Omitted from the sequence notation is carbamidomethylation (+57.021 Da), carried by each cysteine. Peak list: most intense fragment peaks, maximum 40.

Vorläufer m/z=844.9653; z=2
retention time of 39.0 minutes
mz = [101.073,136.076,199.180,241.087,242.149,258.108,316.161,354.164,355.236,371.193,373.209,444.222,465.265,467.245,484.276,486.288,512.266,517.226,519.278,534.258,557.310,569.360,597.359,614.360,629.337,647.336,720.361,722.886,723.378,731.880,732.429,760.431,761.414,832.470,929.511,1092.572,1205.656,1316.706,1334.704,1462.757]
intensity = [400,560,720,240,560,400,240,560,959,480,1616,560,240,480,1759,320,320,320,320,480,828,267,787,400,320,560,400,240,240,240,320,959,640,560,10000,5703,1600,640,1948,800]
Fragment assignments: 929.511 = y8, 1092.572 = y9, 1334.704 = y11, 484.276 = b4, 373.209 = y3, 1205.656 = y10, 355.236 = b3, 760.431 = b6, 557.310 = internal PAFQL, 1462.757 = y12, 597.359 = b5, 199.180 = a2, 761.414 = y6, 1316.706 = b11, 136.076 = Y immonium, 242.149 = internal LQ, 444.222 = internal PAFQ, 832.470 = y7, 371.193 = internal LQE, 467.245 = b4-NH3, 534.258 = internal QELY, 258.108 = internal QE, 614.360 = y5, 486.288 = y4, 732.429 = a6, 465.265 = y8^2, 722.886 = y12-H2O^2, 723.378 = y12-NH3^2, 731.880 = y12^2
Suggested sequence: ILQELYPAFQLPEK
How sure: 99%
Calculated monoisotopic mass: 1687.9185 Da
Mass error: -1.5 ppm
Backbone bonds with an ion: 10 of 13
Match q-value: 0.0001
Organism: Actinidia chinensis
Observed mass: 1687.916 Da
Order taken from the database: P12-K14

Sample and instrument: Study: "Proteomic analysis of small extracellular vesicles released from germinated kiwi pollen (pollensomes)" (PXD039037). Sample species: Actinidia chinensis. Experimental condition: material: extracellular vesicles from pollen; treatment: germinated pollen; medium: germination medium (10% sucrose, boric acid, calcium nitrate). Proteins were proteolysed with trypsin. Measured on TripleTOF 6600.